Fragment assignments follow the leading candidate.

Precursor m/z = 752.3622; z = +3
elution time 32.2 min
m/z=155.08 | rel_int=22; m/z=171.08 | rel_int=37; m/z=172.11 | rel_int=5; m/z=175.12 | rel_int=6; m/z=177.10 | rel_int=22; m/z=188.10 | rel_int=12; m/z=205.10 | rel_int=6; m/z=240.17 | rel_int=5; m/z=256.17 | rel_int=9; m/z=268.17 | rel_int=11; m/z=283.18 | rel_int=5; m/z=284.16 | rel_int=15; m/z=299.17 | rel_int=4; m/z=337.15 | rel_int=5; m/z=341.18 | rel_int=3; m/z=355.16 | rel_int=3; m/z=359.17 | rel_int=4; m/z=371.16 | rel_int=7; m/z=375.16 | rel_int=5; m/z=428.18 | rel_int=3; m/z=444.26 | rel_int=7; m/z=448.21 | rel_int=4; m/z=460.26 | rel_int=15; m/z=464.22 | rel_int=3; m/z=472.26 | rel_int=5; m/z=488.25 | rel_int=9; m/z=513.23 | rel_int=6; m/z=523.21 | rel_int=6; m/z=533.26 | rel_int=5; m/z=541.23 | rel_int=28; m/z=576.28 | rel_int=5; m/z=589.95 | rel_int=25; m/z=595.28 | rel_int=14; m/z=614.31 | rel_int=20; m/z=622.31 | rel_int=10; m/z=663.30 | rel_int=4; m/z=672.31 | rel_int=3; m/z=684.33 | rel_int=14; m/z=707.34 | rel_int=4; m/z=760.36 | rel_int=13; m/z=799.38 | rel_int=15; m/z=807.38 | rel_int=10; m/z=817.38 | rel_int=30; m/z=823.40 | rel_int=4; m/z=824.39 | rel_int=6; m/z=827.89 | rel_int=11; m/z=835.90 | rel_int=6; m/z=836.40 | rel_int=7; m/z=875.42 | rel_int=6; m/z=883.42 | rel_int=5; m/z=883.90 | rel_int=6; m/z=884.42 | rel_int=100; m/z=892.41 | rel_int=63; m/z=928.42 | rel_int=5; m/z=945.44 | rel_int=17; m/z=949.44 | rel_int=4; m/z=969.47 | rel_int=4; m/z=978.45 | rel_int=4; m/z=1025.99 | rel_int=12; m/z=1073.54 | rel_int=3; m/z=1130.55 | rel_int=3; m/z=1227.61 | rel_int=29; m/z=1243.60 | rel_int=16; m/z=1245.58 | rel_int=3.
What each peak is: 155.08 (internal-GP), 171.08 (internal-P(+15.99)G), 175.12 (y1), 177.10 (a2), 205.10 (b2), 283.18 (internal-PGK), 284.16 (internal-P(+15.99)GL), 341.18 (internal-GLP(+15.99)G), 355.16 (internal-P(+15.99)GPS), 371.16 (internal-PSGE), 375.16 (b4), 448.21 (y4), 460.26 (a5), 464.22 (y10-H2O(2+)), 488.25 (b5), 541.23 (internal-P(+15.99)GPSGE), 576.28 (y6), 614.31 (y13(2+)), 663.30 (y7), 684.33 (y22(3+)), 707.34 (y15(2+)), 760.36 (y8), 799.38 (y17(2+)), 817.38 (y9), 824.39 (b9-H2O), 827.89 (y18(2+)), 875.42 (y19-H2O(2+)), 884.42 (y19(2+)), 928.42 (y10-NH3), 945.44 (y10), 969.47 (y21(2+)), 1025.99 (y22(2+)), 1073.54 (y11), 1130.55 (y12), 1227.61 (y13)
Sequences that fit:
1. GFP(+15.99)GLP(+15.99)GPSGEPGKQGPSGASGER	leaning
Observed mass: 2254.065 Da

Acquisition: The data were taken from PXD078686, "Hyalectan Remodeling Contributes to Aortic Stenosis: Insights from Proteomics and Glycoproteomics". The sample originates from Homo sapiens. Sample conditions: material: aortic valve leaflet; extract: 4 M guanidine hydrochloride extract (core matrisome), deglycosylated. Protease: trypsin. Fragmentation: HCD; instrument: Q Exactive HF.